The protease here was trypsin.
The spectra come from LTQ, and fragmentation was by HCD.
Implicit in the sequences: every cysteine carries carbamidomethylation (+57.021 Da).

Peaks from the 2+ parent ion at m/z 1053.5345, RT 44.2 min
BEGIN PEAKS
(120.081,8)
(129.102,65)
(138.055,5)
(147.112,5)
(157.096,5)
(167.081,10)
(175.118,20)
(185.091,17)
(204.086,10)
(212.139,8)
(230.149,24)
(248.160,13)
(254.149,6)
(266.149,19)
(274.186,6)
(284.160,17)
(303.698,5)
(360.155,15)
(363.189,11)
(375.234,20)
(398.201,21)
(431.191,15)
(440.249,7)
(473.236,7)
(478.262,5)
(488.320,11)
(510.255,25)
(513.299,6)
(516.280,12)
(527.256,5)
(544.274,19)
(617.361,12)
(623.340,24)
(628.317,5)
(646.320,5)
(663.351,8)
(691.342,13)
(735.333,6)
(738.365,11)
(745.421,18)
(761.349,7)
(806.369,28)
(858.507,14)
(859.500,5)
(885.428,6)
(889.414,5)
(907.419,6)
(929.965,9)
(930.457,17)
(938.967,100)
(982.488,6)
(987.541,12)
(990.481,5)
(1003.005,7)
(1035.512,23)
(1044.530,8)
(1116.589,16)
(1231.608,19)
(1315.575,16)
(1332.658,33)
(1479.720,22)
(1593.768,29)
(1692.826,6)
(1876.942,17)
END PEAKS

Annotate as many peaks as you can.
y1+ +R (175.118), y2+ +V (274.186), y3+ +T (375.234), y4+ +L (488.320), y5+ +E (617.361), y6+ +Q (745.421), y7+ +I (858.507), y8+ +E (987.541), y9+ +E (1116.589), y10+ +D (1231.608), y11+ +T (1332.658), y12+ +F (1479.720), y13+ +N (1593.768), y14+ +V (1692.826), y16+ +PS (1876.942), y16++ (938.967), y17++ +K (1003.005), b2+ +TK (230.149), b5+ +PSV (513.299), b9+ (990.481), y16-H2O++ (929.965), y16-NH3++ (930.457), b2-H2O+ (212.139), prec-H2O++ (1044.530), internal PS-CO (157.096), internal PS-H2O (167.081), internal PS (185.091), internal PSV-H2O (266.149), internal PSV (284.160), internal PSVN (398.201), internal PSVNFT (646.320), F immonium (120.081)

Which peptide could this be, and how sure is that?
TKPSVNFTDEEIQELTVR
Estimated probability: 99%

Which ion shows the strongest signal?
The identity of the m/z 938.967 peak is y16++: the last 16 residues (PSVNFTDEEIQELTVR), charge 2+.

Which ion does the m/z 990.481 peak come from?
m/z 990.481: b9+, the first 9 residues (TKPSVNFTD), charge 1+.